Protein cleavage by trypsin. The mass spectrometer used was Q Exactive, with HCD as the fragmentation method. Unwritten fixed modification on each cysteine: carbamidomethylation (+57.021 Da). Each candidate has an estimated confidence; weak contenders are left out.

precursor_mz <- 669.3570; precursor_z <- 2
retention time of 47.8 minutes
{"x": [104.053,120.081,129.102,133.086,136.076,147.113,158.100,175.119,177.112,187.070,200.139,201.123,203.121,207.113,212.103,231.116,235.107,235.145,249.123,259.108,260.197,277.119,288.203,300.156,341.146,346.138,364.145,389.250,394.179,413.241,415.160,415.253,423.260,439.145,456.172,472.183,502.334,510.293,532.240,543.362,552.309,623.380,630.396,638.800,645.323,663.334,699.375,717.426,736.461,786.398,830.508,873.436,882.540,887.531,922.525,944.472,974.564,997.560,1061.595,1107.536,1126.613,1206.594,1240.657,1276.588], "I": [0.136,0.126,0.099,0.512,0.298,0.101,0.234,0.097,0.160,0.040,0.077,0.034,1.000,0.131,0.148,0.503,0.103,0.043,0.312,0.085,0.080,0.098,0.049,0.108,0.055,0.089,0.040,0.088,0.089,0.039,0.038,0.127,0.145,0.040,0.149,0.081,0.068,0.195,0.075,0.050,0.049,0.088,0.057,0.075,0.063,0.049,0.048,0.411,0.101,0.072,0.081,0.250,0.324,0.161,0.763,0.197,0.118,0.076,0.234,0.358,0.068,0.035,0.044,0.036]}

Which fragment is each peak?
717.426 -> y6, 249.123 -> a2, 1061.595 -> y10, 887.531 -> y8, 120.081 -> imm(F), 974.564 -> y9, 277.119 -> b2, 175.119 -> y1, 346.138 -> b3-H2O, 389.250 -> y3, 259.108 -> b2-H2O, 830.508 -> y7, 502.334 -> y4, 630.396 -> y5, 288.203 -> y2

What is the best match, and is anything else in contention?
#1 EFSSGISQLTLR 99%
Likely co-fragmented peptide: MVYASSFEYLK, charge 2, m/z 669.33; its peaks: 147.113 -> y1, 231.116 -> b2, 260.197 -> y2, 394.179 -> b3, 423.260 -> y3, 699.375 -> y5, 786.398 -> y6, 873.436 -> y7, 944.472 -> y8, 1107.536 -> y9